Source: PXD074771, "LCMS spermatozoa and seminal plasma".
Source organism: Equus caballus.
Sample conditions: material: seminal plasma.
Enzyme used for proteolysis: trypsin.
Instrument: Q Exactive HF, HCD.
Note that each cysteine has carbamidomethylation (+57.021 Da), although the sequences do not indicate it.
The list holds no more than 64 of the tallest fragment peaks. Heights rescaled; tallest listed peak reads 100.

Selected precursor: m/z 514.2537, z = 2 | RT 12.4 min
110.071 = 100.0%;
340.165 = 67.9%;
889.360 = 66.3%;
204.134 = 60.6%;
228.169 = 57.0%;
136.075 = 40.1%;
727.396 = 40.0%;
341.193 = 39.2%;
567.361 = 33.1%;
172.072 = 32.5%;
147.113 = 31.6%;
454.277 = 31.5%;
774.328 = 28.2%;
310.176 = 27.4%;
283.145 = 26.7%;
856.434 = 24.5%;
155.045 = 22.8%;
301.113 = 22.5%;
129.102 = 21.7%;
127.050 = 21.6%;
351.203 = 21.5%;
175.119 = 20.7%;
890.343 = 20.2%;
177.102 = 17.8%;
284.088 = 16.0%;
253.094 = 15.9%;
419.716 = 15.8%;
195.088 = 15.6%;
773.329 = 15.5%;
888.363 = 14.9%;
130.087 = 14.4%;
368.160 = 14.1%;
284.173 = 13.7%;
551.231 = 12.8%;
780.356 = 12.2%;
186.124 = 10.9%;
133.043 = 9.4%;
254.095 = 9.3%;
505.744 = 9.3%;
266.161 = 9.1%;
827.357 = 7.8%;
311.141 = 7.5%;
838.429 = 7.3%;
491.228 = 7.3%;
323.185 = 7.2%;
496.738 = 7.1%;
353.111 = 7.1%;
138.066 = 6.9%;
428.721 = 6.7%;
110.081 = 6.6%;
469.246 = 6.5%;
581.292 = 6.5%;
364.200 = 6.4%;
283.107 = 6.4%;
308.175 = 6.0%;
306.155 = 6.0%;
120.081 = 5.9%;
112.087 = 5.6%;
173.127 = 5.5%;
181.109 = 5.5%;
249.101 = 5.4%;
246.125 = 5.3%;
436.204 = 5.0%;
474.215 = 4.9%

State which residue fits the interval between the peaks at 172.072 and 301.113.
The gap is 129.041, which matches glutamate (E), residue mass 129.043.

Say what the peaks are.
147.113: y(1)
284.173: y(2)
341.193: y(3)
454.277: y(4)
567.361: y(5)
727.396: y(6)
364.200: y(6)²⁺
856.434: y(7)
428.721: y(7)²⁺
172.072: b(2)
301.113: b(3)
129.102: y(1)-H2O
130.087: y(1)-NH3
266.161: y(2)-H2O
323.185: y(3)-H2O
838.429: y(7)-H2O
419.716: y(7)-H2O²⁺
155.045: b(2)-NH3
283.107: b(3)-H2O
284.088: b(3)-NH3
505.744: precursor-NH3²⁺
110.071: Imm-H
133.043: Imm-C(cam)

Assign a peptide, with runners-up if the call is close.
#1 GNECLLGHK [high, 99%]